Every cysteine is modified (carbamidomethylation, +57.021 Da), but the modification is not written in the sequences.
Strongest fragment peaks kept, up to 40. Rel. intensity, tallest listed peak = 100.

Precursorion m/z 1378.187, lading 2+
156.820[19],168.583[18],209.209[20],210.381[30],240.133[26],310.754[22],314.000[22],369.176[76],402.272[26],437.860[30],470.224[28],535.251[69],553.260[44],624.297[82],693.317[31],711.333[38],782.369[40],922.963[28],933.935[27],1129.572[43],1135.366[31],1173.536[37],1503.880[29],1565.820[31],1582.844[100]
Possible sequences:
1. (+26)-AAAETTASASTNAPAATLGDNNDVLAALK (prob. 40%)
2. something unlisted (prob. 60%)
What each peak is: y4 402.272; y11 1129.572; y16 1582.844; b3 240.133; b4 369.176; b5 470.224; b13 1173.536; y16-NH3 1565.820; b6-H2O 553.260; b7-H2O 624.297; b8-H2O 711.333; b9-H2O 782.369

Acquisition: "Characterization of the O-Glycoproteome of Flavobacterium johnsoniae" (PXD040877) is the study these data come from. The sample comes from Flavobacterium johnsoniae UW101. Sample conditions: strain: UW101; extract: SDS-PAGE gel bands, trypsin digest. The proteins underwent trypsin digestion. Instrument | Orbitrap Fusion Lumos.